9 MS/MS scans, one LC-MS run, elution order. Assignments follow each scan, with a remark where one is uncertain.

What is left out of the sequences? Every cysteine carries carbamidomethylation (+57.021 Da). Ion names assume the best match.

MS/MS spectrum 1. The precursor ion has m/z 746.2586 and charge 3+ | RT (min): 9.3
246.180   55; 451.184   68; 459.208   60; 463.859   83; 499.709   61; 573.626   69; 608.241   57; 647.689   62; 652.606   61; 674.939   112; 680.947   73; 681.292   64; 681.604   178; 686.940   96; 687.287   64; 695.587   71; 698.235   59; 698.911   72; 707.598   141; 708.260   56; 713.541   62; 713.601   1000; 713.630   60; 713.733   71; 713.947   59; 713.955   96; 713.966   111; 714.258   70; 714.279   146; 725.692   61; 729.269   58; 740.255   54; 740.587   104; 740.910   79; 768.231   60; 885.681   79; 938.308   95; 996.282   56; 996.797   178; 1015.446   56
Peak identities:
| m/z | ion |
|---|---|
| 246.18 | y2 +VK |
| 713.73 | y11^2 |
| 996.28 | b16^2 |
| 459.21 | y8-H3PO4^2 |
| 729.27 | y12-H3PO4^2 |
| 768.23 | b13-H3PO4^2 |
| 713.60 | prec-H3PO4^3 |
| 740.26 | prec-H2O^3 |
| 740.59 | prec-NH3^3 |
Proposed sequence: S[+79.9663]GKNSQEDS[+79.9663]EDS[+79.9663]EDKDVK (40%); SGKNS[+79.9663]QEDS[+79.9663]EDS[+79.9663]EDKDVK (25%)

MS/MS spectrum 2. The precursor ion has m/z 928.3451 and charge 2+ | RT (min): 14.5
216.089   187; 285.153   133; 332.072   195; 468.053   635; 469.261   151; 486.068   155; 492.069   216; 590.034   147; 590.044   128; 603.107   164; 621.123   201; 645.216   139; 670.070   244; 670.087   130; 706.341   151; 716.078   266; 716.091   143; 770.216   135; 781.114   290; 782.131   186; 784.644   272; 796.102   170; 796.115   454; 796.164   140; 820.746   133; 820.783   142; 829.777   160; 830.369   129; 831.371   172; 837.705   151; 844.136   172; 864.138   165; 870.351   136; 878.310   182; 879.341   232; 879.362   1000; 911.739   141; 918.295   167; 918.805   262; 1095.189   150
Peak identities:
| m/z | ion |
|---|---|
| 820.78 | y14^2 |
| 285.15 | b3-H3PO4 |
| 879.36 | prec-H3PO4^2 |
Proposed sequence: SKS[+79.9663]PPKS[+79.9663]PEEEGAVS[+79.9663]S (35%); S[+79.9663]KSPPKS[+79.9663]PEEEGAVS[+79.9663]S (15%)

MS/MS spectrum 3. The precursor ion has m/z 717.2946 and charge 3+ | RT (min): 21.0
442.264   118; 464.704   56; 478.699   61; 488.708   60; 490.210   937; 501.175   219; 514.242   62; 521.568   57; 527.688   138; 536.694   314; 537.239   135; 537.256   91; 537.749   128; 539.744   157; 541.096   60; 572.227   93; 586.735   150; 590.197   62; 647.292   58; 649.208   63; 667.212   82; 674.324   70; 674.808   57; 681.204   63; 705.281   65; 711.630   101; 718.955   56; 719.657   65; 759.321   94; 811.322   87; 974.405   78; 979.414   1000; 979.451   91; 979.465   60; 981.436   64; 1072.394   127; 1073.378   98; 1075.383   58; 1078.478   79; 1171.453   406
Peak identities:
| m/z | ion |
|---|---|
| 442.26 | y4 |
| 811.32 | y7 +SDS[+79.9663] |
| 979.41 | y9 +PA |
| 490.21 | y9^2 |
| 1078.48 | y10 +V |
| 539.74 | y10^2 |
| 501.18 | b8^2 |
| 1072.39 | b9 +A |
| 536.69 | b9^2 |
| 1171.45 | b10 +V |
| 705.28 | b6-H3PO4 |
| 974.41 | b9-H3PO4 |
| 527.69 | b9-H2O^2 |
| 537.24 | b10-H3PO4^2 |
Proposed sequence: RSS[+79.9663]QPS[+79.9663]PTAVPASDS[+79.9663]PPTK (35%); RS[+79.9663]SQPS[+79.9663]PTAVPASDS[+79.9663]PPTK (30%); RSS[+79.9663]QPS[+79.9663]PTAVPAS[+79.9663]DSPPTK (5%); RS[+79.9663]SQPS[+79.9663]PTAVPAS[+79.9663]DSPPTK (5%)

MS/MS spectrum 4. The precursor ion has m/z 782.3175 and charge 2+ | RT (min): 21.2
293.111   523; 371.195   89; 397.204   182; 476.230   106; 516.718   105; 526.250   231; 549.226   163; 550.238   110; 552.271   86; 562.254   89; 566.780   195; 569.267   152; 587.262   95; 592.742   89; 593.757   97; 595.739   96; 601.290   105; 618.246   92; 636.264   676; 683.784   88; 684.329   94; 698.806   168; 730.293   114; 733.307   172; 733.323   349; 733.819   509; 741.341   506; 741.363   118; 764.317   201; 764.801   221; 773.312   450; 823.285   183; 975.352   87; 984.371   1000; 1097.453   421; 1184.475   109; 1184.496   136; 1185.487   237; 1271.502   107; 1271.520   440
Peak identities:
| m/z | ion |
|---|---|
| 397.20 | y3 +YSK |
| 526.25 | y4 +E |
| 741.34 | y6 +SQ |
| 984.37 | y7 +Y[+79.9663] |
| 1097.45 | y8 +L |
| 549.23 | y8^2 |
| 1184.50 | y9 +S |
| 592.74 | y9^2 |
| 1271.52 | y10 +S |
| 636.26 | y10^2 |
| 293.11 | b2 +YE |
| 823.29 | b6 |
| 562.25 | b5-H2O |
| 733.32 | prec-H3PO4^2 |
| 773.31 | prec-H2O^2 |
| 733.82 | prec-H3PO4^2 M+1 |
Proposed sequence: YESSLY[+79.9663]SQEYSK (99%)
From protein: Microtubule-associated protein 1B (MAP1B, P46821)

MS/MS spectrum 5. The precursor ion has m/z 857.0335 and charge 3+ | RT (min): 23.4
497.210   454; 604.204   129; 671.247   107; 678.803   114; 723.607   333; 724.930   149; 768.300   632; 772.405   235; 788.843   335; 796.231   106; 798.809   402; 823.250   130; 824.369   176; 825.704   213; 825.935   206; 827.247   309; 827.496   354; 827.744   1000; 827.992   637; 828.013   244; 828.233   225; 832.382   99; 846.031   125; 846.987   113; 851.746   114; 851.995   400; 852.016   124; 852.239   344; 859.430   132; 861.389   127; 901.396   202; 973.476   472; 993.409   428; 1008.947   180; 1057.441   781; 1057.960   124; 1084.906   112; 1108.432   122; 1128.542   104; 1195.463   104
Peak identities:
| m/z | ion |
|---|---|
| 671.25 | y5 |
| 768.30 | y6 +P |
| 993.41 | y8 +PQ |
| 497.21 | y8^2 |
| 1108.43 | y9 +D |
| 1195.46 | y10 +S |
| 798.81 | y14^2 |
| 772.41 | b7 |
| 859.43 | b8 +S |
| 973.48 | b9 +N |
| 788.84 | b15^2 |
| 901.40 | b17^2 +PQ |
| 1057.44 | y20-H3PO4^2 |
| 678.80 | b13-H2O^2 |
| 824.37 | prec-H3PO4^3 |
| 604.20 | internal-PGSCSD |
Proposed sequence: KTQPSMVSNPGSCSDPQPS[+79.9663]PEMK (90%)
From protein: E3 ubiquitin-protein ligase makorin-2 (MKRN2, Q9H000)

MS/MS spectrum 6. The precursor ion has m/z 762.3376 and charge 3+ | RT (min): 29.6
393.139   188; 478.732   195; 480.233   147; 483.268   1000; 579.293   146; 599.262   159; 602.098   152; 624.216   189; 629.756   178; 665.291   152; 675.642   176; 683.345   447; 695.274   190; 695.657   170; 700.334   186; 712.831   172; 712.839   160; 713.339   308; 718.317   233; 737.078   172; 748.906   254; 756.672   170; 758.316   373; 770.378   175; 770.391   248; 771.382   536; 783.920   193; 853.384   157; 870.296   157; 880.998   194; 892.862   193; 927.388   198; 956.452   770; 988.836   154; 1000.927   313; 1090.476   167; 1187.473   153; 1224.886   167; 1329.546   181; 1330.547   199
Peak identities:
| m/z | ion |
|---|---|
| 483.27 | y5 |
| 683.35 | y7 +EA |
| 770.38 | y8 +S |
| 956.45 | y9 +W |
| 478.73 | y9^2 |
| 712.83 | y15^2 |
| 1000.93 | y21^2 |
| 1187.47 | b14 |
| 1329.55 | b16 +AA |
| 579.29 | b8-H3PO4 |
| 1330.55 | b16 M+1 |
Proposed sequence: AAAAPGAS[+79.9663]PSPGGDAAWSEAGPGPR (75%); AAAAPGASPS[+79.9663]PGGDAAWSEAGPGPR (15%)
From protein: DNA mismatch repair protein Msh6 (MSH6, P52701)

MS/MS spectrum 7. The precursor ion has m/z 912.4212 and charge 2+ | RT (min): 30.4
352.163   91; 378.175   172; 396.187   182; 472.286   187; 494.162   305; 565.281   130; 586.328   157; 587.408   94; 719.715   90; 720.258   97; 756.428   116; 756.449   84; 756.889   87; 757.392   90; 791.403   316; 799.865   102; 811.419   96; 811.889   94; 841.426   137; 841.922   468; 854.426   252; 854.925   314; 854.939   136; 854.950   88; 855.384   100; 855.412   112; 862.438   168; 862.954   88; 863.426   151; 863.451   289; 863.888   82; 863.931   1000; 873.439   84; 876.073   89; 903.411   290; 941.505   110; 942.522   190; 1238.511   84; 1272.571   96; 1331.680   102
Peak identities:
| m/z | ion |
|---|---|
| 472.29 | y4 |
| 586.33 | y5 +N |
| 756.43 | y7 +GI |
| 941.51 | y9 +GQ |
| 799.87 | y14^2 |
| 863.89 | y15^2 +Q |
| 494.16 | b4 |
| 720.26 | b6 +PE |
| 1238.51 | b11 |
| 855.38 | y15-NH3^2 |
| 396.19 | b4-H3PO4 |
| 863.43 | prec-H3PO4^2 |
| 903.41 | prec-H2O^2 |
Proposed sequence: PQTS[+79.9663]PEYGQGINPISR (90%)
From protein: Double-stranded RNA-binding protein Staufen homolog 1 (STAU1, O95793)

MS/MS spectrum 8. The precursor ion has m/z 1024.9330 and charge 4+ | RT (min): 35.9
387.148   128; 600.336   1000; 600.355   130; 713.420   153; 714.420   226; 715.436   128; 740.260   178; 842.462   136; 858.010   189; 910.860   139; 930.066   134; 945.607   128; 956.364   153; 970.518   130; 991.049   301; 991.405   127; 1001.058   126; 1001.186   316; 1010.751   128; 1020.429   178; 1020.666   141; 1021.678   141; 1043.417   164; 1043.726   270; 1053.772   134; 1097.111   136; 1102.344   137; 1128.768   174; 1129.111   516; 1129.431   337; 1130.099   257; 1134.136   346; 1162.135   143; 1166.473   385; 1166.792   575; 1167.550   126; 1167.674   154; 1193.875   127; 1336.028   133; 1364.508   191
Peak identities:
| m/z | ion |
|---|---|
| 600.34 | y5 |
| 713.42 | y6 +I |
| 842.46 | y7 +E |
| 970.52 | y8 +Q |
| 1128.77 | b29^3 |
| 1166.47 | b30^3 +I |
| 1020.43 | prec-H2O^4 |
| 1020.67 | prec-NH3^4 |
| 387.15 | internal-EQE |
| 1129.11 | b29^3 M+1 |
Proposed sequence: LKN[+0.9840]GFPHPEPDCNPSEAAS[+79.9663]EESNS[+79.9663]EIEQEIPVEQK (30%); LKNGFPHPEPDCN[+0.9840]PSEAAS[+79.9663]EESNS[+79.9663]EIEQEIPVEQK (5%); LKNGFPHPEPDCNPSEAAS[+79.9663]EESN[+0.9840]S[+79.9663]EIEQEIPVEQK (5%)

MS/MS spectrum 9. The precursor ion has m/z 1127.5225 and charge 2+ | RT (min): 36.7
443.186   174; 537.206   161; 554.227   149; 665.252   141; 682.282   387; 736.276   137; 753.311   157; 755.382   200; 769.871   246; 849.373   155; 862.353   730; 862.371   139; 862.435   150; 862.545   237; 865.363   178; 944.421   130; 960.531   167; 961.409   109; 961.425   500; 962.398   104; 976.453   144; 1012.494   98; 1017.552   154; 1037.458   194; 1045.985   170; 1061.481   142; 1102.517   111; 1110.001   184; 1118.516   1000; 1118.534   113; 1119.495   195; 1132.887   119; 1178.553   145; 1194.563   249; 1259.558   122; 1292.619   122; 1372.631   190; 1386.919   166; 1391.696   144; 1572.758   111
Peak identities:
| m/z | ion |
|---|---|
| 862.35 | y8 |
| 961.43 | y9 +V |
| 1572.76 | y15 |
| 554.23 | b4 |
| 682.28 | b5 +Q |
| 753.31 | b6 +A |
| 1194.56 | b10 |
| 537.21 | b4-NH3 |
| 665.25 | b5-NH3 |
| 849.37 | b7-NH3 |
| 976.45 | b8-H2O |
| 1118.52 | prec-H2O^2 |
Proposed sequence: QFYDQALQQ[+0.9840]AVVDDDANNAK (45%); QFYDQALQQAVVDDDANNAK as its M+1 isotope (10%); QFYDQALQ[+0.9840]QAVVDDDANNAK (5%)

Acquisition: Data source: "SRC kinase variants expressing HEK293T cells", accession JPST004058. Sample from Homo sapiens. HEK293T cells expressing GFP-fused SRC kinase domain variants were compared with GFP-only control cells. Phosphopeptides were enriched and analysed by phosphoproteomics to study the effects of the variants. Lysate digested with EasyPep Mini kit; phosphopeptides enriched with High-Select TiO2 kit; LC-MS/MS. Experimental condition: strain: HEK293T; material: cell lysate; extract: TiO2 phosphopeptide enrichment. Digest: trypsin.